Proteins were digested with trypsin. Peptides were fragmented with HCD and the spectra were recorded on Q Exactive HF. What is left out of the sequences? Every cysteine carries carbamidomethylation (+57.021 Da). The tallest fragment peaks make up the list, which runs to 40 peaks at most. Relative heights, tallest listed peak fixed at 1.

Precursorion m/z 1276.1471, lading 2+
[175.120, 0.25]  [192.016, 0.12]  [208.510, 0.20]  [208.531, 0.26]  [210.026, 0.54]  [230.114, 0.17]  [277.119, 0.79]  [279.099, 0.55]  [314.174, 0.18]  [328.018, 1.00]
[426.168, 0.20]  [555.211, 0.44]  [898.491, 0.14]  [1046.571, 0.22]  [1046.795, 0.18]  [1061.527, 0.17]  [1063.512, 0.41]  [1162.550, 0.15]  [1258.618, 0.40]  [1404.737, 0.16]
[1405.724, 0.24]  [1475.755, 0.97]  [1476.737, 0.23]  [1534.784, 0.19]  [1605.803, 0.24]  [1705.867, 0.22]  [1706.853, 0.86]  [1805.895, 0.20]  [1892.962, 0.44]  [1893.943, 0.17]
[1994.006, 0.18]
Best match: AASLTNTSVTAEKSQ[Deamidated]YFNTFTLR
Estimated confidence: 75%
Other candidates: AASLTNTSVTAEKSQYFN[Deamidated]TFTLR (confidence 5%); another sequence or form (confidence 20%)
Positional isomers that this scan does not fully resolve.
Neutral mass: 2550.280 Da
Annotation for the leading candidate: 1706.853 y14; 1892.962 y16; 175.120 y1; 1605.803 y13; 1405.724 y11; 1805.895 y15; 1534.784 y12; 1994.006 y17; 1061.527 y8; 230.114 b3; 898.491 y7